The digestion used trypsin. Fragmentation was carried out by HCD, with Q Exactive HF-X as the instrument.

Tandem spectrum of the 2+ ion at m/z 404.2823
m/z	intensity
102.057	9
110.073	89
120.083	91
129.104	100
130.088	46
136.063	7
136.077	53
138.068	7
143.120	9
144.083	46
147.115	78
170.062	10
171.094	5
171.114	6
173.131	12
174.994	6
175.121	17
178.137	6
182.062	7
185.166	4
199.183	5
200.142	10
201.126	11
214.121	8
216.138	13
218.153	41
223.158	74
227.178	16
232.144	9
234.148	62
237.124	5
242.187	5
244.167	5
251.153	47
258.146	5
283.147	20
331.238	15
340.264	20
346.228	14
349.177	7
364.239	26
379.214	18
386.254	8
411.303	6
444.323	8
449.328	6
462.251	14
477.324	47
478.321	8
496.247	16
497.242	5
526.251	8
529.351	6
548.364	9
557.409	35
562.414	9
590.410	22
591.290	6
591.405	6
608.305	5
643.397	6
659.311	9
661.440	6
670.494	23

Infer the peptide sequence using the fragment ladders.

Charge 2+ and m/z 404.2823 put the neutral mass of the precursor at 806.550 Da.

y ions: C-terminus first, starting mass water plus a proton (19.018):
y1 147.115: +128.097 = K
y2 218.153: +71.038 = A
y3 331.238: +113.085 = L/I
y4 444.323: +113.085 = L/I
y5 557.409: +113.086 = L/I
y6 670.494: +113.085 = L/I
MH+ - last y ion: 137.06 = H

b fragments, read from the N-terminus, starting with one proton (1.007):
b2 251.153: +250.146 = possibly H + L/I (order not shown)
b3 364.239: +113.086 = L/I
b4 477.324: +113.085 = L/I
b5 590.410: +113.086 = L/I
The last b ion falls 199.14 short of MH+ minus water, which corresponds to possibly A + K (order not shown)

Peptide matched to the spectrum: HILLLAK, computed mass 806.538 Da. The mass differences alone cannot distinguish L from I.

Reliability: high
Fragment assignments: 110.073 (imm(H)) | 129.104 (y1-H2O) | 130.088 (y1-NH3) | 147.115 (y1) | 199.183 (int(IL-CO)) | 200.142 (y2-H2O) | 201.126 (y2-NH3) | 218.153 (y2) | 223.158 (a2) | 227.178 (int(IL)) | 251.153 (b2) | 331.238 (y3) | 340.264 (int(ILL)) | 346.228 (b3-H2O) | 364.239 (b3) | 411.303 (int(LLLA)) | 444.323 (y4) | 449.328 (a4) | 477.324 (b4) | 557.409 (y5) | 562.414 (a5) | 590.410 (b5) | 670.494 (y6)